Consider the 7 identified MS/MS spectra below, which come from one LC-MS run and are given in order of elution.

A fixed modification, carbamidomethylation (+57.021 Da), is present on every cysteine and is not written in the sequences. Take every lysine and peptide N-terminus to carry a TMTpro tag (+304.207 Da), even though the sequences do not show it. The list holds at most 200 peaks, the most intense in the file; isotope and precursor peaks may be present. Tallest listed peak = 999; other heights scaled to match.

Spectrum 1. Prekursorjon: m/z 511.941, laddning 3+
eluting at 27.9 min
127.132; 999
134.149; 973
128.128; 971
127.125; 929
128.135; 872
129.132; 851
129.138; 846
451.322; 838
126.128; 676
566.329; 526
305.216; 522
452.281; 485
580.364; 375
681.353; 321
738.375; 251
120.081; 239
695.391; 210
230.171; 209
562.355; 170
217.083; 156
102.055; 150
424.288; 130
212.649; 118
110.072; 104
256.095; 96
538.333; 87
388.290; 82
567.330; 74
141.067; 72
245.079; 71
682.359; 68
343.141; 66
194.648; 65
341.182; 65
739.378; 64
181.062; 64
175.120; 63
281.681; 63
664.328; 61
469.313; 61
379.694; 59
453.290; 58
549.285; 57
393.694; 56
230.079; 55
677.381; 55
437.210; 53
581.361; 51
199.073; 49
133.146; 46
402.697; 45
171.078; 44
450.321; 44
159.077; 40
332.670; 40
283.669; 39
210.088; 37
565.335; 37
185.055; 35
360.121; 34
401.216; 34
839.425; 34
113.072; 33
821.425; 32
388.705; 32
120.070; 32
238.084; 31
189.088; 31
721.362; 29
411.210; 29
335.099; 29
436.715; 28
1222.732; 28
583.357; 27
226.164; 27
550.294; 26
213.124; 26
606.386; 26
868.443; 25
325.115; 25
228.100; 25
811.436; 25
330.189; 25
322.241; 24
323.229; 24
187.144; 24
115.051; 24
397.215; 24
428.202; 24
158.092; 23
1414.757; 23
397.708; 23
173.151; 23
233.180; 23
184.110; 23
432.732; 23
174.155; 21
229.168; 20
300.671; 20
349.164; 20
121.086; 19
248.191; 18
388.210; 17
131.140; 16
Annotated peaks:
- 451.322: y1
- 226.164: y1^2
- 580.364: y2
- 695.391: y3
- 452.281: b1
- 566.329: b2
- 681.353: b3
- 738.375: b4
- 839.425: b5
- 562.355: y2-18
- 281.681: y2-18^2
- 677.381: y3-18
- 664.328: b3-17
- 424.288: a1
- 538.333: a2
- 141.067: int. GT-18
- 159.077: int. GT
- 189.088: int. TD-28
- 199.073: int. TD-18
- 217.083: int. TD
- 230.079: int. ND
- 245.079: int. DE
- 102.055: E immonium
- 120.081: F immonium
- 305.216: tag ion
- 126.128: tag reporter
- 127.125: tag reporter
- 127.132: tag reporter
- 128.128: tag reporter
- 128.135: tag reporter
- 129.132: tag reporter
- 129.138: tag reporter
- 131.140: tag reporter
- 133.146: tag reporter
- 134.149: tag reporter
- 121.086: F immonium M+1
- 567.330: b2 M+1
- 682.359: b3 M+1
- 739.378: b4 M+1
Top candidate: FNDGTDEK
Conf.: 99%
Cleavages seen: 7 of 7
From protein: ATP synthase F(1) complex subunit alpha, mitochondrial (Atp5f1a, Q03265)
Observed mass: 1532.801 Da

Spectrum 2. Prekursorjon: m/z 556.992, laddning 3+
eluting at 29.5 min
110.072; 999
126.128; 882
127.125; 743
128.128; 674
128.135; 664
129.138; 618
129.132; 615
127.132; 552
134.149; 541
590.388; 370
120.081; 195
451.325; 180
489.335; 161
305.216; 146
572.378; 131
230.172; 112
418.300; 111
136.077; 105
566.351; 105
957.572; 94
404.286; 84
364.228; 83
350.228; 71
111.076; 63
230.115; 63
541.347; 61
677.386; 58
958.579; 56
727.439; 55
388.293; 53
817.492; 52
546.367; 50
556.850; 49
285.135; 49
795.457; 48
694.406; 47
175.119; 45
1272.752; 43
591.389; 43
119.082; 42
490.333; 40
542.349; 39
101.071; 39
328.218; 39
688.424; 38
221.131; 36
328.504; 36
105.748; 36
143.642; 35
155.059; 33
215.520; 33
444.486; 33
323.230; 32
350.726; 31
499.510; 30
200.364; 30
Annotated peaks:
- 451.325: y1
- 566.351: y2
- 694.406: y3
- 795.457: y4
- 418.300: b1
- 489.335: b2
- 590.388: b3
- 727.439: b4
- 364.228: b4^2
- 677.386: y3-17
- 572.378: b3-18
- 230.115: int. TQ
- 285.135: int. HF
- 101.071: Q immonium
- 110.072: H immonium
- 120.081: F immonium
- 305.216: tag ion
- 126.128: tag reporter
- 127.125: tag reporter
- 127.132: tag reporter
- 128.128: tag reporter
- 128.135: tag reporter
- 129.132: tag reporter
- 129.138: tag reporter
- 134.149: tag reporter
- 111.076: H immonium M+1
- 591.389: b3 M+1
Top candidate: LATHFTQDK
Conf.: 99%
Cleavages seen: 8 of 8
From protein: Peroxisomal targeting signal 1 receptor (Pex5, O09012)
Observed mass: 1667.954 Da

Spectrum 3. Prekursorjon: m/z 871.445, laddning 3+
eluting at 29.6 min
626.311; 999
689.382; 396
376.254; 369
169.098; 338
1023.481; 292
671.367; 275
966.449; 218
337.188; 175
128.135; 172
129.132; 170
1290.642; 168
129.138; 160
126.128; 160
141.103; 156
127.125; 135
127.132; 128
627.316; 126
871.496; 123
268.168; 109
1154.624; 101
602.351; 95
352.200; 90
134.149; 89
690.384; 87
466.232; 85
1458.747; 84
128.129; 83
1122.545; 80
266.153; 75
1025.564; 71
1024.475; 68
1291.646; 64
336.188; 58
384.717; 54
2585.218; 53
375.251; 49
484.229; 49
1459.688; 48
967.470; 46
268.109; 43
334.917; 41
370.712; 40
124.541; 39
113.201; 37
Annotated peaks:
- 626.311: y5
- 966.449: y9
- 1023.481: y10
- 1122.545: y11
- 1290.642: y13
- 376.254: b1
- 602.351: b3
- 689.382: b4
- 1025.564: b8
- 352.200: y3-17
- 671.367: b4-18
- 141.103: int. PA-28
- 169.098: int. PA
- 266.153: int. PPA
- 268.168: int. PAV
- 337.188: int. PPAA
- 466.232: int. PPAAE
- 126.128: tag reporter
- 127.125: tag reporter
- 127.132: tag reporter
- 128.129: tag reporter
- 128.135: tag reporter
- 129.132: tag reporter
- 129.138: tag reporter
- 134.149: tag reporter
- 627.316: y5 M+1
- 690.384: b4 M+1
- 1291.646: y13 M+1
Top candidate: APESPPAAEPAPAVGPAGDPCPPR
Conf.: 90%
Cleavages seen: 9 of 23
From protein: Polymerase (RNA) II (DNA directed) polypeptide M (Polr2m, A0A3B2WBC6)
Observed mass: 2611.313 Da

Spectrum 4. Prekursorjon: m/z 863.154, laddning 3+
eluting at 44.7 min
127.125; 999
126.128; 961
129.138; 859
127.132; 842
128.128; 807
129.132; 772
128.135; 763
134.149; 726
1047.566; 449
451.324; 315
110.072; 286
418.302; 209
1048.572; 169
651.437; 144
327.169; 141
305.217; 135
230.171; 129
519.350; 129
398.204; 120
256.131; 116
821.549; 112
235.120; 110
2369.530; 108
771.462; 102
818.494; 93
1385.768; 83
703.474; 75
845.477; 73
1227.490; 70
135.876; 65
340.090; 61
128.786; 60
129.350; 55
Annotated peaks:
- 451.324: y1
- 651.437: y3
- 821.549: y5
- 418.302: b1
- 519.350: b2
- 703.474: b4
- 818.494: b5
- 1047.566: b8
- 235.120: int. PH
- 110.072: H immonium
- 305.217: tag ion
- 126.128: tag reporter
- 127.125: tag reporter
- 127.132: tag reporter
- 128.128: tag reporter
- 128.135: tag reporter
- 129.132: tag reporter
- 129.138: tag reporter
- 134.149: tag reporter
- 1048.572: b8 M+1
Top candidate: ITALDGGDPPHMGTVGLSIK
Conf.: 90%
Cleavages seen: 8 of 19
From protein: Protocadherin-19 (Pcdh19, Q80TF3)
Observed mass: 2586.440 Da

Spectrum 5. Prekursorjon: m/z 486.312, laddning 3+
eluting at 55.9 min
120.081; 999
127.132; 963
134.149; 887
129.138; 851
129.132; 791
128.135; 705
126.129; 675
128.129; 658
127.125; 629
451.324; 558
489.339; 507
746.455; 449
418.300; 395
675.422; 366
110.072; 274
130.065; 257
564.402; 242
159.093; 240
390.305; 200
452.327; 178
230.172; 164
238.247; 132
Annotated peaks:
- 451.324: y1
- 564.402: y2
- 418.300: b1
- 489.339: b2
- 675.422: b3
- 746.455: b4
- 390.305: a1
- 120.081: F immonium
- 159.093: W immonium
- 126.129: tag reporter
- 127.125: tag reporter
- 127.132: tag reporter
- 128.129: tag reporter
- 128.135: tag reporter
- 129.132: tag reporter
- 129.138: tag reporter
- 134.149: tag reporter
- 452.327: y1 M+1
Top candidate: IAWAFLK
Conf.: 99%
Cleavages seen: 6 of 6
From protein: Jouberin (Ahi1, Q8K3E5)
Observed mass: 1455.914 Da

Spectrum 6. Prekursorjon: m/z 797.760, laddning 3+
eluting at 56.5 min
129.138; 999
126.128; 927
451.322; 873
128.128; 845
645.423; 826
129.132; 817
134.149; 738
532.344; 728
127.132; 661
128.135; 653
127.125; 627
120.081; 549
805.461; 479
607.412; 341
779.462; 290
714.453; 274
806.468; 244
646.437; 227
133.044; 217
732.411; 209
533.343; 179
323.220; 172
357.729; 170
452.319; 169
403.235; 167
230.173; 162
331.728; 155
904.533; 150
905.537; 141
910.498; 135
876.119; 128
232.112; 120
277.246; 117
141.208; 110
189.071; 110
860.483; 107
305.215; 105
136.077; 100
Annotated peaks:
- 451.322: y1
- 607.412: y3
- 779.462: y5
- 910.498: y6
- 532.344: b3
- 645.423: b4
- 805.461: b5
- 904.533: b6
- 189.071: int. MG
- 120.081: F immonium
- 133.044: C(cam) immonium
- 305.215: tag ion
- 126.128: tag reporter
- 127.125: tag reporter
- 127.132: tag reporter
- 128.128: tag reporter
- 128.135: tag reporter
- 129.132: tag reporter
- 129.138: tag reporter
- 134.149: tag reporter
- 533.343: b3 M+1
- 806.468: b5 M+1
- 905.537: b6 M+1
Top candidate: GGILCVDSFDIMGDGVK
Conf.: 99%
Cleavages seen: 8 of 16
From protein: BBSome complex member BBS7 (Bbs7, Q8K2G4)
Observed mass: 2390.258 Da

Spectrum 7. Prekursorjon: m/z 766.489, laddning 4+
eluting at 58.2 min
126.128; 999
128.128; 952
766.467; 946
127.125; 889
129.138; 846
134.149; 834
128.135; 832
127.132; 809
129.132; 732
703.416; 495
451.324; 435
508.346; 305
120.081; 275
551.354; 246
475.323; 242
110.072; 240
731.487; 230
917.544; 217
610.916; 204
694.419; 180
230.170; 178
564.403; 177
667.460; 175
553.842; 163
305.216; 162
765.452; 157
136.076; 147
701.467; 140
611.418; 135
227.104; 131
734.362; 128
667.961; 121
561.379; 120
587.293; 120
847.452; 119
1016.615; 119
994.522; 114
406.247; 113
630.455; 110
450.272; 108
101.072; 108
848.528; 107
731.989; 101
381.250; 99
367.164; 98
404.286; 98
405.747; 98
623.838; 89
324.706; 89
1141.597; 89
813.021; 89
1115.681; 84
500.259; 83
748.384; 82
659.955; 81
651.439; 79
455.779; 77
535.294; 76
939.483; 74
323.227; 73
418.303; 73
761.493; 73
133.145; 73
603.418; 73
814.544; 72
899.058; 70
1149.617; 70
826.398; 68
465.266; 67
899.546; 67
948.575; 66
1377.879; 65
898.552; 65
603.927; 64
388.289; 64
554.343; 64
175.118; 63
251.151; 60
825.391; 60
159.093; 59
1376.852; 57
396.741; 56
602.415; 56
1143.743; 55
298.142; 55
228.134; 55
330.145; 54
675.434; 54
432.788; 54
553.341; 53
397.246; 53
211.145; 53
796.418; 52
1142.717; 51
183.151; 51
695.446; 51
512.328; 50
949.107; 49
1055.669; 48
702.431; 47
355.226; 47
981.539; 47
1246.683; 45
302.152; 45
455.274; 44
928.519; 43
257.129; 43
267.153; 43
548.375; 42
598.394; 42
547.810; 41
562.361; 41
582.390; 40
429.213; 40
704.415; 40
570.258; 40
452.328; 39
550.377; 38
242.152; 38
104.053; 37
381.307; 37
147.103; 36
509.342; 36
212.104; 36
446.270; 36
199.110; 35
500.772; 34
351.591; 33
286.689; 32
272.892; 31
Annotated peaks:
- 451.324: y1
- 564.403: y2
- 701.467: y3
- 814.544: y4
- 1055.669: y6
- 561.379: b5^2
- 610.916: b6^2
- 667.460: b7^2
- 731.487: b8^2
- 813.021: b9^2
- 898.552: b11^2
- 101.072: Q immonium
- 110.072: H immonium
- 136.076: Y immonium
- 305.216: tag ion
- 126.128: tag reporter
- 127.125: tag reporter
- 127.132: tag reporter
- 128.128: tag reporter
- 128.135: tag reporter
- 129.132: tag reporter
- 129.138: tag reporter
- 133.145: tag reporter
- 134.149: tag reporter
- 452.328: y1 M+1
- 611.418: b6^2 M+1
- 667.961: b7^2 M+1
- 731.989: b8^2 M+1
- 899.058: b11^2 M+1
Top candidate: KLLGTVIQYGNVIQLLHLK
Conf.: 99%
Cleavages seen: 11 of 18
From protein: Inositol 1,4,5-trisphosphate-gated calcium channel ITPR1 (Itpr1, P11881)
Observed mass: 3061.927 Da

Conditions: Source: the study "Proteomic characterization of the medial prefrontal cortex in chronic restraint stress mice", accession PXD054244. Sample organism: Mus musculus. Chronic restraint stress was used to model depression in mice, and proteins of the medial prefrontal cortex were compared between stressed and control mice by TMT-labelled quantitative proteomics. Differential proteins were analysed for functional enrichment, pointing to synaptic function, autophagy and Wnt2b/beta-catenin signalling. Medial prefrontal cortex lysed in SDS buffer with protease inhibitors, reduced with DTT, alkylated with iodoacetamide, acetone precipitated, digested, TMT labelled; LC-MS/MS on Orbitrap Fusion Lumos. Sample conditions: material: medial prefrontal cortex. Digested with trypsin. The instrument used was Orbitrap Fusion Lumos.